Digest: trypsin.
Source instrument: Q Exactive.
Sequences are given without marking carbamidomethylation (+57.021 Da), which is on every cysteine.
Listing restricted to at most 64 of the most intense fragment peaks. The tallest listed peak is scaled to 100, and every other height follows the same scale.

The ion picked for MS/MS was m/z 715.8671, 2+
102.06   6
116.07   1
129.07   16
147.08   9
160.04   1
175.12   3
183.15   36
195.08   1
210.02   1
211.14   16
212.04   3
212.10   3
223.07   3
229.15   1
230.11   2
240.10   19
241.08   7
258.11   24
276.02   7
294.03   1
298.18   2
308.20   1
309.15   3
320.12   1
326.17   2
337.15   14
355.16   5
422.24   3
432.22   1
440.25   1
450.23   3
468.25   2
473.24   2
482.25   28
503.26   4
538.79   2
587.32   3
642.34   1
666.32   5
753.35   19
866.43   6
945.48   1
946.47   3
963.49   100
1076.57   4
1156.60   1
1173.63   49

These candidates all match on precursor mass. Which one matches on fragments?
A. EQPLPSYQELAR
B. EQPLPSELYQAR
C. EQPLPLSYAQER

Answer: C
The b and y ion matches total 11 for A, 11 for B and 15 for C.

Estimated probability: 99%
Peaks accounted for:
175.12	y1
432.22	y3
503.26	y4
666.32	y5
753.35	y6
866.43	y7
963.49	y8
482.25	y8 2+
1076.57	y9
538.79	y9 2+
1173.63	y10
587.32	y10 2+
258.11	b2
355.16	b3
468.25	b4
945.48	y8-H2O
946.47	y8-NH3
473.24	y8-H2O 2+
1156.60	y10-NH3
642.34	y11-H2O 2+
240.10	b2-H2O
241.08	b2-NH3
337.15	b3-H2O
450.23	b4-H2O
102.06	a1
230.11	a2
440.25	a4
183.15	int PL-CO
211.14	int PL
298.18	int PLS
308.20	int PLP